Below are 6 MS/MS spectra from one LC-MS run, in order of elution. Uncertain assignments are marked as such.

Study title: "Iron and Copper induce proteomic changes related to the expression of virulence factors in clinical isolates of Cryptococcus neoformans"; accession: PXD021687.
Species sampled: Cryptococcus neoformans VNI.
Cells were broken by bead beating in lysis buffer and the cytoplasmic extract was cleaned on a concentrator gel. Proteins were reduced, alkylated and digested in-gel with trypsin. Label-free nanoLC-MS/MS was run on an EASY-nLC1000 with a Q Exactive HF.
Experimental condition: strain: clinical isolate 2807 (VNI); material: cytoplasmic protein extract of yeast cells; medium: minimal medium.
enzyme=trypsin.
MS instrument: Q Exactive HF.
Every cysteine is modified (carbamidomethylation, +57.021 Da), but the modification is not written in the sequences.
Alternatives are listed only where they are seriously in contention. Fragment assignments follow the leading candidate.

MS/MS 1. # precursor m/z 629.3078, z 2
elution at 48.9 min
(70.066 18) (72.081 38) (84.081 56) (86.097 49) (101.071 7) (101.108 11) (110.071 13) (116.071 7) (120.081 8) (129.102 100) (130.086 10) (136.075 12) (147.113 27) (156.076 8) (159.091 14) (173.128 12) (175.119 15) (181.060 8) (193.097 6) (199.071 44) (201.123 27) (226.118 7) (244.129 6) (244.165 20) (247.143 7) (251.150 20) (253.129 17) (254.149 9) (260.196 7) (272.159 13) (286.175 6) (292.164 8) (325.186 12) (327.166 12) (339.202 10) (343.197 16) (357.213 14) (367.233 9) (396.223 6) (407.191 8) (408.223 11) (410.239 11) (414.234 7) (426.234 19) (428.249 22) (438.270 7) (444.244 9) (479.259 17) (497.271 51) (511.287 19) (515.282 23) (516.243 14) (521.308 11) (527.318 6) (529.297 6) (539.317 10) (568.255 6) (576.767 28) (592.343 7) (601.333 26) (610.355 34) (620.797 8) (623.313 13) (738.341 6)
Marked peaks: y1 at 175.12; y5 at 623.31; y6 at 738.34; b2 at 292.16; b3 at 407.19; a1 at 101.11; prec-NH3^2+ at 620.80; Imm-V at 72.08; Imm-K-NH3 at 84.08; Imm-L/I at 86.10; Imm-Y at 136.08
Peptide call: KYDIDVGYER
P(correct): 0.99
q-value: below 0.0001
Residues the ladder does not order: K1-Y2, V6-E9

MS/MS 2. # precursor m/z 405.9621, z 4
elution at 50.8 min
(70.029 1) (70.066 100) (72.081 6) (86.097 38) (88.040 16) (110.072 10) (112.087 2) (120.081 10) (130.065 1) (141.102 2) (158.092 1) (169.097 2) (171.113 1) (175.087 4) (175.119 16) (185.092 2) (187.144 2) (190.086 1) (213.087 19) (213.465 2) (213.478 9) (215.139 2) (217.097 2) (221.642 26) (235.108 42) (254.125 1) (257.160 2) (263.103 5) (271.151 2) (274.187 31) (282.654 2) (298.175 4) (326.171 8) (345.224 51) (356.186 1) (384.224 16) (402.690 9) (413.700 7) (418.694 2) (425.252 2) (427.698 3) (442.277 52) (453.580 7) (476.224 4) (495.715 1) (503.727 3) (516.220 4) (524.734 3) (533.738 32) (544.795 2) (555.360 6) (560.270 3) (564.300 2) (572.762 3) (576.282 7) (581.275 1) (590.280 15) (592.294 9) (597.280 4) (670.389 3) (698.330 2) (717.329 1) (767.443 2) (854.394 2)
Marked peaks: y1 at 175.12; y2 at 274.19; y3 at 345.22; y4 at 442.28; y4^2+ at 221.64; y5 at 555.36; y6 at 670.39; y7 at 767.44; y7^2+ at 384.22; y10^2+ at 544.80; y12^3+ at 453.58; b2 at 263.10; b6 at 717.33; b7 at 854.39; b7^2+ at 427.70; b8^2+ at 476.22; b9^2+ at 533.74; b10^2+ at 590.28; y1-NH3 at 158.09; y2-NH3 at 257.16; y4-NH3 at 425.25; b4-NH3 at 516.22; b7-H2O^2+ at 418.69; b9-H2O^2+ at 524.73; b10-H2O^2+ at 581.28; a1 at 88.04; a2 at 235.11; internal PA-CO at 141.10; internal PA at 169.10; internal AV at 171.11; internal PS at 185.09; internal PD at 213.09; internal NR at 271.15; internal PDL at 326.17; Imm-P at 70.07; Imm-V at 72.08; Imm-L/I at 86.10; Imm-H at 110.07; Imm-R-NH3 at 112.09; Imm-F at 120.08
Peptide call: DFNRPSHPDLPAVR
P(correct): 0.99
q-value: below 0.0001
Residues the ladder does not order: D1-F2, N3-R4, P5-S6

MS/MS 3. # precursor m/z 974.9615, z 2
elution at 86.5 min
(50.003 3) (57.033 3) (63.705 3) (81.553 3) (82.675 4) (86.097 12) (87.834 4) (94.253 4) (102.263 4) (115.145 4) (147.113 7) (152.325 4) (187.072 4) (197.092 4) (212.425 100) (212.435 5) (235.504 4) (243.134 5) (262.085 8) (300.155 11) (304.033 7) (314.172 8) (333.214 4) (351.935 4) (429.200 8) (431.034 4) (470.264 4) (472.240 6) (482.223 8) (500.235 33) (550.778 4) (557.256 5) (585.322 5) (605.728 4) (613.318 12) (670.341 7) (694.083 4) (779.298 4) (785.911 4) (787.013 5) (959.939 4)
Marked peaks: y1 at 147.11; y3 at 333.21; b2 at 187.07; b3 at 300.16; b4 at 429.20; b5 at 500.24; b6 at 613.32; b7 at 670.34; b5-H2O at 482.22; a5 at 472.24; a6 at 585.32; internal IEA at 314.17; Imm-L/I at 86.10
Peptide call: GEIEAIGLGCDVSDEASVK
P(correct): 0.90
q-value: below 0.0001
Residues the ladder does not order: G1-E2, L8-A16, S17-V18

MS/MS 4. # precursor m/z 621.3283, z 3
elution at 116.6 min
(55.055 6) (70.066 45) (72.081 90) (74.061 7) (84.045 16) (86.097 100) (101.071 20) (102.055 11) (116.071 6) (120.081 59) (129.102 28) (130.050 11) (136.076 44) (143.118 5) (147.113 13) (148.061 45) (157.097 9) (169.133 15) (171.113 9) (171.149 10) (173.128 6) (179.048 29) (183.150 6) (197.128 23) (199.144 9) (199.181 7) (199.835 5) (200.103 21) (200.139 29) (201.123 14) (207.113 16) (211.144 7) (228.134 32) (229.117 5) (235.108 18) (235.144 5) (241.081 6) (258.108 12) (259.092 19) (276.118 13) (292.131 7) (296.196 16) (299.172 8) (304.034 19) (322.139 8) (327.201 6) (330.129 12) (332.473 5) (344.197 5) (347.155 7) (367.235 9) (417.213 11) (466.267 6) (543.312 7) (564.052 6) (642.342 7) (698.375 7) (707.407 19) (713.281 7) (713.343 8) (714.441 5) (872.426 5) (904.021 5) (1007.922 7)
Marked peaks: y1 at 148.06; y2 at 276.12; y3 at 347.16; y6 at 642.34; b2 at 228.13; b3 at 299.17; b7 at 698.38; y1-H2O at 130.05; y2-H2O at 258.11; y2-NH3 at 259.09; y3-NH3 at 330.13; a2 at 200.14; internal VA-CO at 143.12; internal PV-CO at 169.13; internal VA at 171.11; internal VV-CO at 171.15; internal PV at 197.13; internal VV at 199.14; internal AQ at 200.10; internal PVV at 296.20; internal FPV at 344.20; internal PVVA at 367.24; Imm-P at 70.07; Imm-V at 72.08; Imm-E-H2O at 84.05; Imm-L/I at 86.10; Imm-Q at 101.07; Imm-E at 102.06; Imm-F at 120.08
Peptide call: NLAGKDVVFEFPVVAQE
P(correct): 0.90
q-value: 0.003
Residues the ladder does not order: N1-L2, G4-V7, V8-F11, P12-V14

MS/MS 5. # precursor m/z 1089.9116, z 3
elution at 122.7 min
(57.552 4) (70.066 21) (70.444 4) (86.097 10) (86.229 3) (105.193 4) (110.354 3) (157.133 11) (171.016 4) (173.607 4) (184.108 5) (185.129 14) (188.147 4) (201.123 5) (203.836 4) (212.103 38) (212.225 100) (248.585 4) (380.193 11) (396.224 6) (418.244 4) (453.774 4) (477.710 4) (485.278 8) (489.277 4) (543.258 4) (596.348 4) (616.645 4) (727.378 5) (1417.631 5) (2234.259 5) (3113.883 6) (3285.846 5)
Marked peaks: y4 at 418.24; y5 at 489.28; y10^2+ at 485.28; b2 at 185.13; b4 at 396.22; b7 at 727.38; a2 at 157.13; internal APNP at 380.19; internal PNPAY at 543.26; Imm-P at 70.07; Imm-L/I at 86.10
Peptide call: IAPNPAYLAQVPDKPGEYFLNPQALAAATAR
P(correct): 0.60

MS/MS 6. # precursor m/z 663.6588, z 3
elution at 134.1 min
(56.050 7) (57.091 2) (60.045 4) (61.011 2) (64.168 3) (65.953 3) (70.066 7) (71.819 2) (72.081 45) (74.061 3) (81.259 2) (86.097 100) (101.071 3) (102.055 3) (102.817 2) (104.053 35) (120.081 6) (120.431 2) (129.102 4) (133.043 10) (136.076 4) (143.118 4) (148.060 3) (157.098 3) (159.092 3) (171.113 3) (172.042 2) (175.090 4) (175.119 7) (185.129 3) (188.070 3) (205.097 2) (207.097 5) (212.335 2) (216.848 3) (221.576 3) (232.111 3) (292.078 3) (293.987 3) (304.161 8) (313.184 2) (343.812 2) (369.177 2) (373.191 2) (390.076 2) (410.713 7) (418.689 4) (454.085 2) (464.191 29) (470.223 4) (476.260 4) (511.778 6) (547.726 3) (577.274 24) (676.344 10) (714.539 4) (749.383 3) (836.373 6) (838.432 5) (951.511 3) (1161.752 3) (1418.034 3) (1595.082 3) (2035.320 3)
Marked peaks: y1 at 175.12; y2 at 304.16; y3 at 464.19; y4 at 577.27; y5 at 676.34; y6 at 836.37; y6^2+ at 418.69; b4 at 369.18; b5 at 470.22; b9 at 838.43; b10 at 951.51; b8-H2O at 749.38; internal AL at 185.13; internal MC at 292.08; internal CVL at 373.19; Imm-S at 60.05; Imm-P at 70.07; Imm-V at 72.08; Imm-T at 74.06; Imm-L/I at 86.10; Imm-E at 102.06; Imm-M at 104.05; Imm-C(cam) at 133.04
Peptide call: APAETPLSALAMCVLCER
P(correct): 0.99
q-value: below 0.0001
Residues the ladder does not order: A1-E4, P6-A9, A11-M12